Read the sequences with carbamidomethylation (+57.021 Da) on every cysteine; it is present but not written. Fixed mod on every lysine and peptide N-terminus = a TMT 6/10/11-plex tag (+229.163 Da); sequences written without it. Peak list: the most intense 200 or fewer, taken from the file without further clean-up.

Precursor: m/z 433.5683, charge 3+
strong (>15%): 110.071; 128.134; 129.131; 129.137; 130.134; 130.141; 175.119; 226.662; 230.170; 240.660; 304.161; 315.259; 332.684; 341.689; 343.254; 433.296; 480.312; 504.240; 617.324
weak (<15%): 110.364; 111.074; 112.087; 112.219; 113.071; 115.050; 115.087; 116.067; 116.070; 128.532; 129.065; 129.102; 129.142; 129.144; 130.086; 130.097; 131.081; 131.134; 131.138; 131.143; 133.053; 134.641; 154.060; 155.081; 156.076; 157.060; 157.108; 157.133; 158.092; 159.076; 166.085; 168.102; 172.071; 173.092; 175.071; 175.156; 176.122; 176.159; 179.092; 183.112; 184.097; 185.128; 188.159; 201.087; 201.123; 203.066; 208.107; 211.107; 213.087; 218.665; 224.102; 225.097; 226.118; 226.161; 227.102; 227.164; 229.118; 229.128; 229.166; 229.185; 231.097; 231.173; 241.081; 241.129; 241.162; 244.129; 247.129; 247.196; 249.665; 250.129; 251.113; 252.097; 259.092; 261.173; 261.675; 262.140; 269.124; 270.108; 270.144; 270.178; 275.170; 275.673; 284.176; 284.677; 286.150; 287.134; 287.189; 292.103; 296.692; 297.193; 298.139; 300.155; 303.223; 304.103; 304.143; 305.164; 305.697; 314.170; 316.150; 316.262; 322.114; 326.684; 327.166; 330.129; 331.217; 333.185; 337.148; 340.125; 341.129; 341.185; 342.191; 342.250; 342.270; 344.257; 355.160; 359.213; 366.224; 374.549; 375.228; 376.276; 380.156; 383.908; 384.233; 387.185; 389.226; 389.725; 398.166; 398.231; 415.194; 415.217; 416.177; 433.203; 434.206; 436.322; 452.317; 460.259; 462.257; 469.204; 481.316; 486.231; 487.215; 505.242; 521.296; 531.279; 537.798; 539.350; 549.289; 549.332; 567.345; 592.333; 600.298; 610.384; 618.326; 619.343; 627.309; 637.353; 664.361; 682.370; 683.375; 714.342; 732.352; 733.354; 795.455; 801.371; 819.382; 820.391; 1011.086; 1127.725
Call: IHSDLAEER (prob. 99%)
Mods: only the fixed ones
Molecular formula: C52[13C]4H92N15[15N]O19
Monoisotopic mass: 1297.6829 Da
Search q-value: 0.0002
Observed mass: 1297.683 Da
Order taken from the database: A6-E7
Fragment matches:
110.071,immonium H
111.074,immonium H iso1
112.087,immonium R-NH3
128.134,tag reporter
129.131,tag reporter
129.137,tag reporter
129.142,tag reporter
129.144,tag reporter
130.134,tag reporter
130.141,tag reporter
131.134,tag reporter
131.138,tag reporter
131.143,tag reporter
157.108,y1-H2O
157.133,int LA-CO
158.092,y1-NH3
173.092,int AE-CO
175.071,int SD-CO
175.119,y1
176.122,y1 iso1
185.128,int LA
201.087,int AE
201.123,int DL-CO
203.066,int SD
225.097,int HS
229.118,int DL
230.170,intact tag
231.097,int EE-CO
231.173,intact tag iso1
240.660,b2^2
241.081,int EE-H2O
241.162,b2^2 iso1
259.092,int EE
275.170,b3-H2O^2
275.673,b3-H2O^2 iso1
284.176,b3^2
284.677,b3^2 iso1
286.150,y2-H2O
287.134,y2-NH3
298.139,int SDL-H2O
300.155,int DLA
304.161,y2
305.164,y2 iso1
314.170,int LAE
315.259,a1
316.150,int SDL
316.262,a1 iso1
322.114,int HSD-H2O
330.129,int AEE
332.684,b4-H2O^2
333.185,b4-H2O^2 iso1
340.125,int HSD
341.129,int HSD iso1
341.689,b4^2
342.191,b4^2 iso1
343.254,b1
344.257,b1 iso1
387.185,int SDLA
389.226,b5-H2O^2
389.725,b5-H2O^2 iso1
398.231,b5^2
415.194,y3-H2O
416.177,y3-NH3
452.317,a2
480.312,b2
481.316,b2 iso1
486.231,y4-H2O
487.215,y4-NH3
504.240,y4
505.242,y4 iso1
539.350,a3
549.332,b3-H2O
567.345,b3
600.298,y5-NH3
617.324,y5
618.326,y5 iso1
664.361,b4-H2O
682.370,b4
683.375,b4 iso1
714.342,y6-H2O
732.352,y6
733.354,y6 iso1
795.455,b5
801.371,y7-H2O
819.382,y7
820.391,y7 iso1

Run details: The sample material stems from Homo sapiens. The proteins underwent trypsin digestion. Measurements were performed with Q Exactive as the instrument.